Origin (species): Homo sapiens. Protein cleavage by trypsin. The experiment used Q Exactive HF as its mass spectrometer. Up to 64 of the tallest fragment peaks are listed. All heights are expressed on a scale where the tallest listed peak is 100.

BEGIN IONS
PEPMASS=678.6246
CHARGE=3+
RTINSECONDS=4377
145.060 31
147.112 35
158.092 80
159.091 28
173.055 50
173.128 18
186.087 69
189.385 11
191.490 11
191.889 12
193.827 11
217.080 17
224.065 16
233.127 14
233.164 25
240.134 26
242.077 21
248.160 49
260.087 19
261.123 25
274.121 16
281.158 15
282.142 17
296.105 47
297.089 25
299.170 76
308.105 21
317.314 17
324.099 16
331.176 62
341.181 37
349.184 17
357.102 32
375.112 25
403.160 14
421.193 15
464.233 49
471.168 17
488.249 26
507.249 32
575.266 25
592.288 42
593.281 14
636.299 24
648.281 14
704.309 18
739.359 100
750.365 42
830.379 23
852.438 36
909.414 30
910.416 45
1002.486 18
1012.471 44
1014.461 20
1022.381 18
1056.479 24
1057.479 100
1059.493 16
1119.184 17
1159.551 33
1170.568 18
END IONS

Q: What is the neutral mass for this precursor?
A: Result 2032.852 Da; calc: (m/z − 1.00728) × 3.

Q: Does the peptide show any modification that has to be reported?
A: Yes. Mods: deamidation on N1, carbamidomethylation on C5 and carbamidomethylation on C10.

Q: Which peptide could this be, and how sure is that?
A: N(deam)GSDC(cam)PDKFC(cam)LFQSETK, 0.98

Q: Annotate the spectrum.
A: 147.112 is y1; 248.160 is y2; 464.233 is y4; 592.288 is y5; 739.359 is y6; 852.438 is y7; 1012.471 is y8; 1159.551 is y9; 750.365 is y12^2; 830.379 is y13^2; 173.055 is b2; 260.087 is b3; 375.112 is b4; 1022.381 is b9; 575.266 is y5-NH3; 242.077 is b3-H2O; 357.102 is b4-H2O; 145.060 is a2; 341.181 is internal PDK; 488.249 is internal PDKF; 648.281 is internal PDKFC(cam)